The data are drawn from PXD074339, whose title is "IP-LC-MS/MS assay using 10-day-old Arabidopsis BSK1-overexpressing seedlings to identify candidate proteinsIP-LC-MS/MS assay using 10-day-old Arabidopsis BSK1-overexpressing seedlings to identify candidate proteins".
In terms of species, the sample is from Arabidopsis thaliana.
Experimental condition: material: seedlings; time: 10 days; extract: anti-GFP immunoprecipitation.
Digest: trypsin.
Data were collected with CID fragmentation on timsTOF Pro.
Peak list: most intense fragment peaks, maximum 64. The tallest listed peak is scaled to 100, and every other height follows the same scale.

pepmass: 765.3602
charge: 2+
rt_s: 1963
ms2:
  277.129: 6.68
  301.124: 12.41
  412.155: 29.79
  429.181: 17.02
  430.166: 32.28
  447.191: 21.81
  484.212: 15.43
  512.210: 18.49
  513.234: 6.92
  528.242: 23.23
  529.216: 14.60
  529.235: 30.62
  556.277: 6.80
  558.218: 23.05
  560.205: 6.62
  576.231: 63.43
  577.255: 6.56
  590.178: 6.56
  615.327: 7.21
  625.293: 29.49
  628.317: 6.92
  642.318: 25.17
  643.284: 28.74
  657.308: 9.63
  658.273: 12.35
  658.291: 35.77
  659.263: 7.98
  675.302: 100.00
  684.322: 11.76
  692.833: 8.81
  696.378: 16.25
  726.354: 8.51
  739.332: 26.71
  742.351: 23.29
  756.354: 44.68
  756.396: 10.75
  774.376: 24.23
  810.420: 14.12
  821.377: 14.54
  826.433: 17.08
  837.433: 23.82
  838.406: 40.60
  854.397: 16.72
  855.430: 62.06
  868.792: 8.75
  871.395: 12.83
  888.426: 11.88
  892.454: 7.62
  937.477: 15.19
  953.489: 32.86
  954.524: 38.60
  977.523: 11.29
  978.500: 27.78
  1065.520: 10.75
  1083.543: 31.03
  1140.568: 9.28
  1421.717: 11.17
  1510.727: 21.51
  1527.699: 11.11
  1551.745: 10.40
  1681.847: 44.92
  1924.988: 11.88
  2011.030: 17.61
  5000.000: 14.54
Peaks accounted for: y6 at 675.302, y5 at 576.231, b8 at 855.430, b7 at 756.354, b8-NH3 at 838.406, y4-NH3 at 430.166, b10 at 1083.543, b5 at 529.235, b6-NH3 at 625.293, b7-NH3 at 739.332, b6 at 642.318, y7 at 774.376, b8-H2O at 837.433, y5-H2O at 558.218, y4 at 447.191, b5-NH3 at 512.210, y4-H2O at 429.181, b9-NH3 at 937.477, y8-NH3 at 871.395, y6-NH3 at 658.273, y8 at 888.426, b10-H2O at 1065.520, b11 at 1140.568
Leading candidate: LGEDNINVVEGNEQ (prob. 0.99)
Theoretical neutral mass: 1528.7005 Da | Cleavages seen: 7 of 13 | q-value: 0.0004 | Protein: Serine protease 1 (PRSS1, P00760) | Protein positions: 73-86 | Precursor neutral mass: 1528.706 Da | Stretches of unproven order: L1-N5, N12-Q14